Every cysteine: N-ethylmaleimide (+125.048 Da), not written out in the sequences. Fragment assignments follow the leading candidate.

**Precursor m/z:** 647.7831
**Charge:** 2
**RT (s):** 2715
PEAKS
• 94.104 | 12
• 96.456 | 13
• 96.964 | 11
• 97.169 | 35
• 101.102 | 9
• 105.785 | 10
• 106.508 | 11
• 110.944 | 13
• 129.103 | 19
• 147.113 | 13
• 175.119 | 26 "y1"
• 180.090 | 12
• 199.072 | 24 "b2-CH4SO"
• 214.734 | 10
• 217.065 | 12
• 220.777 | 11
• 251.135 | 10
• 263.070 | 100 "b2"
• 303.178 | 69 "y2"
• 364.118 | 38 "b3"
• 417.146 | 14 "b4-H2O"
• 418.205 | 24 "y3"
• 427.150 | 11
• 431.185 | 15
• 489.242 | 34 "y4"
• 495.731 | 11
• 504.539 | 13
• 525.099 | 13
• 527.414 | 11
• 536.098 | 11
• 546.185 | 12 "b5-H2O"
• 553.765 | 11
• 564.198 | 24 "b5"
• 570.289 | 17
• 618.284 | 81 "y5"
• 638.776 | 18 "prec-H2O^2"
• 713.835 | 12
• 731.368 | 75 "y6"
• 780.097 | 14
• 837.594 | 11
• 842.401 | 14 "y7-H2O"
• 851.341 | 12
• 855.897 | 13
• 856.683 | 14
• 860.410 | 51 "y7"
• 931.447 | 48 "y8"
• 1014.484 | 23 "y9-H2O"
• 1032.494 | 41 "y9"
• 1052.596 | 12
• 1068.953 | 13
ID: M(ox)DTAEIEADQR - firm, 99%
Modified residues: oxidation on M1 | Elemental formula: C50H83N15O23S | Mass error: +0.7 ppm | Matched intensity: 63% | Organism: Drosophila melanogaster | Precursor neutral mass: 1293.552 Da | Order not shown by the fragments: M1-D2

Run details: Sample organism: Drosophila melanogaster. Experimental condition: strain: S2R+; material: cells; genotype: control knockdown (lacZ dsRNA). Digestion protease: trypsin. The peptide ions were fragmented by HCD; the mass spectrometer was Q Exactive Plus.